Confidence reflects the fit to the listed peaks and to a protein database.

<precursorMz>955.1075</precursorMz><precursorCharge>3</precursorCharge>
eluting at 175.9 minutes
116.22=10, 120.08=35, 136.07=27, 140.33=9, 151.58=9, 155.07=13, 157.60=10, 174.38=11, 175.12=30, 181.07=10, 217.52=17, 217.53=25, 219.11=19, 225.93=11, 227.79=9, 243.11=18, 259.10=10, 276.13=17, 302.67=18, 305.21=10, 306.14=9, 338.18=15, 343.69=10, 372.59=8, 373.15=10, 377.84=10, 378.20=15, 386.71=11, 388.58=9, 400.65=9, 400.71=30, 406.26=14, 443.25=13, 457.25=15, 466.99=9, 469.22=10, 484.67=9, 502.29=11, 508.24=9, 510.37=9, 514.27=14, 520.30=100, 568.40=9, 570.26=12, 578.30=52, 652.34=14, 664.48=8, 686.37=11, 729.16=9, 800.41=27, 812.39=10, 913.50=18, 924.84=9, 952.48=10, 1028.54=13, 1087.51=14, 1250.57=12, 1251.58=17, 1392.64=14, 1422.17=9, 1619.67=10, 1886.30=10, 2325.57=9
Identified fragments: 175.12 -> y1+ +R | 338.18 -> y2+ +Y | 469.22 -> y3+ +M | 570.26 -> y4+ +T | 812.39 -> y6+ +EL | 1087.51 -> y8+ +FQ | 1250.57 -> y9+ +Y | 1392.64 -> y11+ +AA | 406.26 -> b1+ +(tmtpro)-T | 520.30 -> b2+ +N | 502.29 -> b2-H2O+ | 686.37 -> b4-H3PO4+ | 800.41 -> b5-H3PO4+ | 913.50 -> b6-H3PO4+ | 306.14 -> int AAY | 120.08 -> F immonium | 136.07 -> Y immonium | 305.21 -> whole tag | 1251.58 -> y9+ 13C
Call: (tmtpro)-TNPS(ph)NINQFAAAYFQELTMYR
Assignment confidence: 0.99
Formula: C119[13C]7H189N30[15N]2O40PS
Theoretical neutral mass: 2862.3373 Da
Matched intensity: 41%
Bond coverage: 10 of 20
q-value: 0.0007
Order taken from the database: P3-A10, F14-Q15, E16-L17

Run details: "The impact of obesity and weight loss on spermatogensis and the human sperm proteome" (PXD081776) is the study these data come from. The sample analysed here came from Homo sapiens. Obese participants were followed before and 3 and 6 months after bariatric surgery, and compared with normal-weight controls. Sperm and seminal fluid proteomes and phosphoproteomes were measured with TMT labelling. Proteins were proteolysed with trypsin. Instrument = Q Exactive; fragmentation = HCD.